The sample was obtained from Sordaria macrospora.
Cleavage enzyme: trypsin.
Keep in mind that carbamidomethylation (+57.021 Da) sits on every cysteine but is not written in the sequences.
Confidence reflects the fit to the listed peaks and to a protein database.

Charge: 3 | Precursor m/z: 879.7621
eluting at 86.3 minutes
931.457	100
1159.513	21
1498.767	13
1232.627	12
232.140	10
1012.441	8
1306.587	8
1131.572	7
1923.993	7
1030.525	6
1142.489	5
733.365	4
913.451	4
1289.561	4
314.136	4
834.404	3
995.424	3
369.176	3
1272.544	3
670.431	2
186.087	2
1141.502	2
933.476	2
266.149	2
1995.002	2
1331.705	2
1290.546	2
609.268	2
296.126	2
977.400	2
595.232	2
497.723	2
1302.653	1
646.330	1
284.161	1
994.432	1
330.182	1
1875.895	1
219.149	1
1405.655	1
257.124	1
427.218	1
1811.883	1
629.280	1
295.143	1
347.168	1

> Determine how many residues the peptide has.
Residues: 25.

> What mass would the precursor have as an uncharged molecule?
It comes to 2636.264 Da, via (m/z − 1.00728) × 3.

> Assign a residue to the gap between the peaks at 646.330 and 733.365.
The spacing of 87.035 matches serine (S), whose residue mass is 87.032.

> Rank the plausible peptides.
{"ANAGPNTNGSQFFVTTVPTSWLDGR": 0.99}

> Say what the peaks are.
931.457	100 [y8]
1159.513	21 [b12]
1498.767	13 [n/a]
1232.627	12 [y11]
232.140	10 [y2]
1012.441	8 [b11]
1306.587	8 [b13]
1131.572	7 [y10]
1923.993	7 [n/a]
1030.525	6 [y9]
1142.489	5 [b12-NH3]
733.365	4 [y6]
913.451	4 [y8-H2O]
1289.561	4 [b13-NH3]
314.136	4 [n/a]
834.404	3 [y7]
995.424	3 [b11-NH3]
369.176	3 [n/a]
1272.544	3 [n/a]
670.431	2 [n/a]
186.087	2 [b2]
1141.502	2 [b12-H2O]
933.476	2 [n/a]
266.149	2 [n/a]
1995.002	2 [n/a]
1331.705	2 [y12]
1290.546	2 [n/a]
609.268	2 [b7-NH3]
296.126	2 [n/a]
977.400	2 [n/a]
595.232	2 [n/a]
497.723	2 [n/a]
1302.653	1 [n/a]
646.330	1 [y5]
284.161	1 [n/a]
994.432	1 [b11-H2O]
330.182	1 [n/a]
1875.895	1 [n/a]
219.149	1 [n/a]
1405.655	1 [b14]
257.124	1 [b3]
427.218	1 [n/a]
1811.883	1 [n/a]
629.280	1 [n/a]
295.143	1 [internal-FF]
347.168	1 [y3]

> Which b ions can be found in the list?
b2, b3, b11, b12, b13 and b14.